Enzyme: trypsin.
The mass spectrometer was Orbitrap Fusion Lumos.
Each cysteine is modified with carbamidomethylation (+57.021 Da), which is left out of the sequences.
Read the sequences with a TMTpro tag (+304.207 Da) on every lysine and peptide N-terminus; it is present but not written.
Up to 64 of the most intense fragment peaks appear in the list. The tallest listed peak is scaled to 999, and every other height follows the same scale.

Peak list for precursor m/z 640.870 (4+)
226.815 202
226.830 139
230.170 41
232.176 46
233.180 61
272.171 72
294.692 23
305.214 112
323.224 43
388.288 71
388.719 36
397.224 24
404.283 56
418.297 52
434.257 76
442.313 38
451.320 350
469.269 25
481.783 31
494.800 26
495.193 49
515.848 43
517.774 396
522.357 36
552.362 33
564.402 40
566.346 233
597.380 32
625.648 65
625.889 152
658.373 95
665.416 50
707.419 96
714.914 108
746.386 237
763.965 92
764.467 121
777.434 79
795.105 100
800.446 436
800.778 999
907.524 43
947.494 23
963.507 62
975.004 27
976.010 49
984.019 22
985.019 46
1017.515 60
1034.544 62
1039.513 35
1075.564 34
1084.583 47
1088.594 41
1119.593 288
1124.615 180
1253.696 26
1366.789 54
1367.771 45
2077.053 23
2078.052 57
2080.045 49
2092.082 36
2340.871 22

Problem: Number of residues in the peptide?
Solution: Peptide length = 13 residues.

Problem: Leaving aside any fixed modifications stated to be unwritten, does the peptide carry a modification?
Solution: Negative.

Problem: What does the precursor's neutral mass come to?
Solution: The value is 2559.451 Da, the product of (m/z − 1.00728) and 4.

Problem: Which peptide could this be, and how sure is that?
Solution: ESLREDLYGYFKK (0.99)

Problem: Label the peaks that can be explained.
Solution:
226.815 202 n/a
226.830 139 n/a
230.170 41 n/a
232.176 46 n/a
233.180 61 n/a
272.171 72 n/a
294.692 23 n/a
305.214 112 cleaved tag
323.224 43 n/a
388.288 71 n/a
388.719 36 n/a
397.224 24 n/a
404.283 56 n/a
418.297 52 n/a
434.257 76 b1
442.313 38 y2++
451.320 350 y1
469.269 25 n/a
481.783 31 n/a
494.800 26 n/a
495.193 49 n/a
515.848 43 y3++
517.774 396 b6++
522.357 36 n/a
552.362 33 n/a
564.402 40 n/a
566.346 233 n/a
597.380 32 y4++
625.648 65 n/a
625.889 152 y5++
658.373 95 n/a
665.416 50 n/a
707.419 96 y6++
714.914 108 n/a
746.386 237 n/a
763.965 92 y7++
764.467 121 y7++ isotope
777.434 79 n/a
795.105 100 n/a
800.446 436 n/a
800.778 999 n/a
907.524 43 n/a
947.494 23 n/a
963.507 62 n/a
975.004 27 n/a
976.010 49 n/a
984.019 22 n/a
985.019 46 n/a
1017.515 60 b6-NH3
1034.544 62 b6
1039.513 35 n/a
1075.564 34 n/a
1084.583 47 n/a
1088.594 41 n/a
1119.593 288 n/a
1124.615 180 n/a
1253.696 26 n/a
1366.789 54 n/a
1367.771 45 n/a
2077.053 23 n/a
2078.052 57 n/a
2080.045 49 n/a
2092.082 36 n/a
2340.871 22 n/a

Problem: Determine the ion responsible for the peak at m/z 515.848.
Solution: At m/z 515.848: y3++, corresponding to the last 3 residues (FKK), charge 2+.

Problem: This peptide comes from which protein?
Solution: Cyclic nucleotide-binding domain-containing protein (Bd3374, Q6MI06), residues 313 to 325.